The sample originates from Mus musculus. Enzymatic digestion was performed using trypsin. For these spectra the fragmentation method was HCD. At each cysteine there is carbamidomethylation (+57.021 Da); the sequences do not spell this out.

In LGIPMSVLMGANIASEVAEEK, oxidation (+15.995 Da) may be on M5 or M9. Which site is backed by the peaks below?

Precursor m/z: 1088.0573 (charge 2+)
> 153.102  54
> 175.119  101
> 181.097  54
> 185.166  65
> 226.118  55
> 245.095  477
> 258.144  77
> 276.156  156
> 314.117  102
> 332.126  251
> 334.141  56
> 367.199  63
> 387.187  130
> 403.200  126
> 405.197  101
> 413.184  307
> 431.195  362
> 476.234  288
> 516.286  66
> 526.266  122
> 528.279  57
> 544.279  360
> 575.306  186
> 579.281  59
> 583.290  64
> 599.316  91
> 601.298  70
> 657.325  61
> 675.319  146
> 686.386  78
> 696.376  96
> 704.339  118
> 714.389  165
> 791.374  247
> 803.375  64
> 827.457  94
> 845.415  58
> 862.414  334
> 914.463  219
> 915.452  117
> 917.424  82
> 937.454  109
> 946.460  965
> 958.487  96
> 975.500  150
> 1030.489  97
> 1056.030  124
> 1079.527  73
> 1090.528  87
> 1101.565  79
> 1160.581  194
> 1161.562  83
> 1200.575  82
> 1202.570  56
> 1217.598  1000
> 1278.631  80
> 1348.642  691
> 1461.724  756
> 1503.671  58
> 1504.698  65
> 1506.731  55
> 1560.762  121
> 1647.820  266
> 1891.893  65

Compatible with y13 at 1348.642, y14 at 1461.724 and y16 at 1647.820: M5. Not compatible: M9. The site is M5, and the peptide is written LGIPM(ox)SVLMGANIASEVAEEK.

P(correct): 99%
Identified fragments:
- b2-H2O, 153.102
- internal PM(ox), 245.095
- y2-H2O, 258.144
- y2, 276.156
- internal PM(ox)S-H2O, 314.117
- internal PM(ox)S, 332.126
- internal M(ox)SV, 334.141
- y3-H2O, 387.187
- y3, 405.197
- internal PM(ox)SV, 431.195
- y4, 476.234
- b5, 528.279
- internal PM(ox)SVL, 544.279
- y5, 575.306
- internal PM(ox)SVLM, 675.319
- a7, 686.386
- b7-H2O, 696.376
- y6, 704.339
- b7, 714.389
- y7, 791.374
- b8, 827.457
- y8, 862.414
- y18-CH4SO++, 914.463
- y18-H2O++, 937.454
- y18++, 946.460
- y9, 975.500
- parent-NH3++, 1079.527
- y11, 1160.581
- y12-NH3, 1200.575
- y12, 1217.598
- y13, 1348.642
- y14, 1461.724
- y16, 1647.820
- y18, 1891.893